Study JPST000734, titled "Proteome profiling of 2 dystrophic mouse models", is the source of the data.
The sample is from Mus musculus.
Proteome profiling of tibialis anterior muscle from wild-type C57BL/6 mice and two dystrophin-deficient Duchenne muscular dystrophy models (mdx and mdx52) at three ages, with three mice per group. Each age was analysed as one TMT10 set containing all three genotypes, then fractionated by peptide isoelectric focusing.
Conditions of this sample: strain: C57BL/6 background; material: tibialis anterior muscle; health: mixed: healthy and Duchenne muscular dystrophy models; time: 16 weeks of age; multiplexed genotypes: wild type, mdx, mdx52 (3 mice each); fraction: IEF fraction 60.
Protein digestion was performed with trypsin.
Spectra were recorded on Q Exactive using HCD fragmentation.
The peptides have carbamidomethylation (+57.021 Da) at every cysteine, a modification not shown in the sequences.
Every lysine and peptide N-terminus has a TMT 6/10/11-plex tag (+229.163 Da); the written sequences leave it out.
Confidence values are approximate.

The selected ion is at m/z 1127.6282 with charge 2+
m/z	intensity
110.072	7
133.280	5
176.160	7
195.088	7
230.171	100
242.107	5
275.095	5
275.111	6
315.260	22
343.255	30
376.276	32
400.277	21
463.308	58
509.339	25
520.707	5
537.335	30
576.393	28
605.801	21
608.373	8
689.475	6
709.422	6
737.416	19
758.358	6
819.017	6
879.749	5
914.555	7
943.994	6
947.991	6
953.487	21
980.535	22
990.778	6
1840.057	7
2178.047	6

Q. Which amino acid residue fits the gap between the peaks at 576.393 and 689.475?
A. For a gap of 113.082, the match is leucine or isoleucine (L/I), with residue mass 113.084.

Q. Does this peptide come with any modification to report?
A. No, none to report.

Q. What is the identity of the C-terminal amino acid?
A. The residue is lysine (K).

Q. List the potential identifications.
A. LGHAETDEQLQNIISK
P(correct): 99%
Not ruled out: nothing close

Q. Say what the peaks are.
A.
376.276	y1
463.308	y2
576.393	y3
689.475	y4
343.255	b1
400.277	b2
537.335	b3
608.373	b4
737.416	b5
953.487	b7
605.801	b9²⁺
914.555	y6-NH3
947.991	y15-NH3²⁺
315.260	a1
509.339	a3
709.422	a5
195.088	internal GH
110.072	H immonium
230.171	cleaved tag

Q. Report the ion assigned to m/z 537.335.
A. m/z 537.335: b3, the first 3 residues (LGH), charge 1+.

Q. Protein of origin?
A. Proteasome adapter and scaffold protein ECM29 (Ecpas, Q6PDI5), residues 17 to 32.

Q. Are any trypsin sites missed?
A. The peptide contains none.

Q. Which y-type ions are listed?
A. y1, y2, y3 and y4.